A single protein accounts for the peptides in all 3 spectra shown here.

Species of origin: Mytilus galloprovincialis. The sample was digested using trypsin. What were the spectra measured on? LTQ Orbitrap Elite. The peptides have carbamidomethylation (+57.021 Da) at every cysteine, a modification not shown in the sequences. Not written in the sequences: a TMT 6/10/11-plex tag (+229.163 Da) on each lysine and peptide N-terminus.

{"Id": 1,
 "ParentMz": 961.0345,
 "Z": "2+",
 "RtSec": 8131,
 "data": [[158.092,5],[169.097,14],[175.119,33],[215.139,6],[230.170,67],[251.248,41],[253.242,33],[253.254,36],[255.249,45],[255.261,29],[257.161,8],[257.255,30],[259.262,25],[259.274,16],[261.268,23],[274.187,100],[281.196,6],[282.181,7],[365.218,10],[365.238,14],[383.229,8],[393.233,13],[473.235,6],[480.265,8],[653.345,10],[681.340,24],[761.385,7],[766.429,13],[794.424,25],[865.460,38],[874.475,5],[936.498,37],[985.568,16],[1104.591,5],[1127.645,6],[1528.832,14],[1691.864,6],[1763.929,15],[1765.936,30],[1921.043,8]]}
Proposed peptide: YSGGSLAAPALTITDVR 99%
Fragment assignments: 158.092 is y1-17; 169.097 is int AP; 175.119 is y1; 215.139 is int LT; 230.170 is whole tag; 257.161 is y2-17; 274.187 is y2; 282.181 is int PAL; 365.238 is a1; 383.229 is int PALT; 393.233 is b1; 473.235 is y4-17; 480.265 is b2; 653.345 is a5; 681.340 is b5; 766.429 is a6; 794.424 is b6; 865.460 is b7; 936.498 is b8; 985.568 is y9; 1104.591 is b10; 1127.645 is y11; 1528.832 is y16

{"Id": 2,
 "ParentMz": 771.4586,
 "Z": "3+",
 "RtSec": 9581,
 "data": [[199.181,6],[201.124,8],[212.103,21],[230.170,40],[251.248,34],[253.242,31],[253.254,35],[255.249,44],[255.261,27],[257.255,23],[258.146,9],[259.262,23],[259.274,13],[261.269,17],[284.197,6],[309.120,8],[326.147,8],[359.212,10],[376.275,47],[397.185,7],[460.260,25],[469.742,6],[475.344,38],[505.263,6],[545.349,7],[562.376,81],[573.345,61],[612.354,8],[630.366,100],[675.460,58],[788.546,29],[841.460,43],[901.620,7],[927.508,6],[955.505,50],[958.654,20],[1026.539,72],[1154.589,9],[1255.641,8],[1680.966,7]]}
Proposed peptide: ETLGPNNAQTVGLLLSVK 99%
Fragment assignments: 201.124 is int TV; 212.103 is int PN; 230.170 is whole tag; 258.146 is int TVG; 284.197 is int GLL; 326.147 is int PNN; 359.212 is b1; 376.275 is y1; 397.185 is int PNNA; 460.260 is b2; 475.344 is y2; 545.349 is a3; 562.376 is y3; 573.345 is b3; 612.354 is b4-18; 630.366 is b4; 675.460 is y4; 788.546 is y5; 841.460 is b6; 901.620 is y6; 927.508 is a7; 955.505 is b7; 958.654 is y7; 1026.539 is b8; 1255.641 is b10

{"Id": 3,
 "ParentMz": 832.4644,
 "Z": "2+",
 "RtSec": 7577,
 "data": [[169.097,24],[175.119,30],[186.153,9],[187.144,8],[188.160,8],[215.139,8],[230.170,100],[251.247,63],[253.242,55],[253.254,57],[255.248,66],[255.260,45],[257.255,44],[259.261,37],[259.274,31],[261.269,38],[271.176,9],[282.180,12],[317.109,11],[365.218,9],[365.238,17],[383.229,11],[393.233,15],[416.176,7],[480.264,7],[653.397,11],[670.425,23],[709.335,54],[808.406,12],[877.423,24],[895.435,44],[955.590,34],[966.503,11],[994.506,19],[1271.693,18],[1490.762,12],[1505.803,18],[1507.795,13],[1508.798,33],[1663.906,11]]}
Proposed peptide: YSGGDVSVPALTIR 99%
Fragment assignments: 175.119 is y1; 230.170 is whole tag; 271.176 is y2-17; 282.180 is int PAL; 317.109 is int SGGD; 365.238 is a1; 383.229 is int VSVP; 393.233 is b1; 480.264 is b2; 653.397 is y6-17; 670.425 is y6; 709.335 is b5; 808.406 is b6; 877.423 is b7-18; 895.435 is b7; 955.590 is y9; 966.503 is a8; 994.506 is b8; 1271.693 is y13

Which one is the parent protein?
Obscurin-RhoGEF (MGAL_10B050380, A0A8B6D3Z8).